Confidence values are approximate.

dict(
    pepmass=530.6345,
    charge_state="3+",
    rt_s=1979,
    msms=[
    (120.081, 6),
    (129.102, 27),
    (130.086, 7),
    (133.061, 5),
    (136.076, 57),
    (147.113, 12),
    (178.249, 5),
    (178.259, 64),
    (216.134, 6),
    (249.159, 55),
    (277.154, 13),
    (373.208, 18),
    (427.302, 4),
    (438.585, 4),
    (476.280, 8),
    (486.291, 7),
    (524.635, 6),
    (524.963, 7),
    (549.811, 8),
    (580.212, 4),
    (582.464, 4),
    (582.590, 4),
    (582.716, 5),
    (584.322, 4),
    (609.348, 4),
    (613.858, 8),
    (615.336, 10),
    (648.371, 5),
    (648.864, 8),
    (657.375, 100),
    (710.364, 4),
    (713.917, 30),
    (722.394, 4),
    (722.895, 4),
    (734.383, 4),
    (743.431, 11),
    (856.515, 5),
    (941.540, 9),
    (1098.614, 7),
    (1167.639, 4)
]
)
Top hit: YLSKNQLKELPEK
How sure: 99%
Modifications: none
Formula: C72H120N18O22
Monoisotopic mass: 1588.8825 Da
Share of listed intensity explained: 78%
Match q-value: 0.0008
Source protein: Decorin (DCN, P07585)
Position in protein: 135-147
Neutral mass: 1588.882 Da
Peak assignments: y1-H2O at 129.10, y1-NH3 at 130.09, imm(Y) at 136.08, y1 at 147.11, internal SK at 216.13, a2 at 249.16, b2 at 277.15, y3 at 373.21, y11+++ at 438.59, y12+++ at 476.28, y4 at 486.29, prec-H2O+++ at 524.64, prec-NH3+++ at 524.96, y9++ at 549.81, b10++ at 609.35, y10++ at 613.86, y5 at 615.34, y11-H2O++ at 648.37, b11-H2O++ at 648.86, y11++ at 657.38, y12++ at 713.92, b12++ at 722.39, b12++ 13C at 722.90, b6 at 734.38, y6 at 743.43, y7 at 856.52, y9 at 1098.61

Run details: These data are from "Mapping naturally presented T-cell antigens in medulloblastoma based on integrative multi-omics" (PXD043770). Sample: Homo sapiens. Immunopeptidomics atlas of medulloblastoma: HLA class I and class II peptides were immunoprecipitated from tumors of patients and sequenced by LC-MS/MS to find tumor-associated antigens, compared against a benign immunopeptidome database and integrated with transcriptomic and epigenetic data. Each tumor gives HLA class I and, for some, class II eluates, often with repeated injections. Experimental condition: material: brain tumor tissue; clinical group: medulloblastoma; extract: HLA class II immunoprecipitation (Tü39 and L243). Data were acquired on peptides that had not been treated with a protease. Data were collected with HCD fragmentation on Orbitrap Fusion Lumos.